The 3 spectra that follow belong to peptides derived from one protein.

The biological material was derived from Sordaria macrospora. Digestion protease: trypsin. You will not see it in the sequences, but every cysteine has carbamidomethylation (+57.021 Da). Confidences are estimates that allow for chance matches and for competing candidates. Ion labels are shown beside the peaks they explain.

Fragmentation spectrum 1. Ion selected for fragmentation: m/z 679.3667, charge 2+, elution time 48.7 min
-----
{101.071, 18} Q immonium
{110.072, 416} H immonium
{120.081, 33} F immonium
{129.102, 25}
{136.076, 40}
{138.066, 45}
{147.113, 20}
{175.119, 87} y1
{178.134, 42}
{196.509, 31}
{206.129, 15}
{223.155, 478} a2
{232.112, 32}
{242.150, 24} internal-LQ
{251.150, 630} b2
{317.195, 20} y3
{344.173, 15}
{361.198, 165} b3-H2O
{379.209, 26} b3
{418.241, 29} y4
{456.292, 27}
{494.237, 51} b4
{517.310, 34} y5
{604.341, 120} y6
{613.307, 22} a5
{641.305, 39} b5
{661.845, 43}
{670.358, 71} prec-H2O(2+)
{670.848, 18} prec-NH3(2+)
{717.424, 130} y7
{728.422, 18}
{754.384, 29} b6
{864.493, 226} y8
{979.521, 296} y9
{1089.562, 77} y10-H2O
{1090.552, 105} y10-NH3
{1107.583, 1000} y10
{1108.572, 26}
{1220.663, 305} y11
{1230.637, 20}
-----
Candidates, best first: {"HLQDFLSVTAAR": "near certain"}

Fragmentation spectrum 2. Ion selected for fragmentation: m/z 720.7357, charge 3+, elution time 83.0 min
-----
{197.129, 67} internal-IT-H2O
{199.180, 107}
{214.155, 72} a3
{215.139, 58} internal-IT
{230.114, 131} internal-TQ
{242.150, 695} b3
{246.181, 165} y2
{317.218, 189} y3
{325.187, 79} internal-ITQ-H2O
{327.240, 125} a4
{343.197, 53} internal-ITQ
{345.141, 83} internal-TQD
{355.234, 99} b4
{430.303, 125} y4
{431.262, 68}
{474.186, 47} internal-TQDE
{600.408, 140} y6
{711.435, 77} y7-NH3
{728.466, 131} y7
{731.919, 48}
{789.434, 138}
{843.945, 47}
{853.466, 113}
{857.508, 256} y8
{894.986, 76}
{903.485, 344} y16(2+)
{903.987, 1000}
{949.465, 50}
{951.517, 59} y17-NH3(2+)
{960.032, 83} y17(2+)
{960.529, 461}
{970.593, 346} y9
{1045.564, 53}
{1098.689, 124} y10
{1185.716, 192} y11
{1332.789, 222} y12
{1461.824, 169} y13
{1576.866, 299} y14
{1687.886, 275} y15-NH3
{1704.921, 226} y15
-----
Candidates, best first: {"AGIITQDEFSKLEQGLLAVK": "near certain"}

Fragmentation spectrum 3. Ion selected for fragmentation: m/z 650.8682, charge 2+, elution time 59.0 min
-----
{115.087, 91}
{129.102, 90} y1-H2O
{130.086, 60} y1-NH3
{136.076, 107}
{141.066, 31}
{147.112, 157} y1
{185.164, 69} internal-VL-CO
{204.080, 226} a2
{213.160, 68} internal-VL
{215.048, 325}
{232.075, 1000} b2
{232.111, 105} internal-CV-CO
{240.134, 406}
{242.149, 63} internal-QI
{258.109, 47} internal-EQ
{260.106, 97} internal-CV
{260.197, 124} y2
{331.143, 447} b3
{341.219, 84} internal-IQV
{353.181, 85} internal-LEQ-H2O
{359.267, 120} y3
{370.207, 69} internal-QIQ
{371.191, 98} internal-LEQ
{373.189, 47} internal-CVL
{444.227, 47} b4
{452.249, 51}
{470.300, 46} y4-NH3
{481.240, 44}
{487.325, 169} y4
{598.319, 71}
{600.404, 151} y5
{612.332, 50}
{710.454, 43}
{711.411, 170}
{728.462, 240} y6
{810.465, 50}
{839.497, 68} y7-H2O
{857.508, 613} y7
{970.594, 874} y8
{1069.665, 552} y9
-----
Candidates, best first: {"ACVLEQIQVLK": "near certain"}

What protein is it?
argininosuccinate lyase (SMACR_03590, A0A8S9A7M6).

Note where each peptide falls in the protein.
AGIITQDEFSKLEQGLLAVK (56-75), HLQDFLSVTAAR (141-152), ACVLEQIQVLK (452-462).

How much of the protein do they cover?
43 of the 466 residues, or 9%.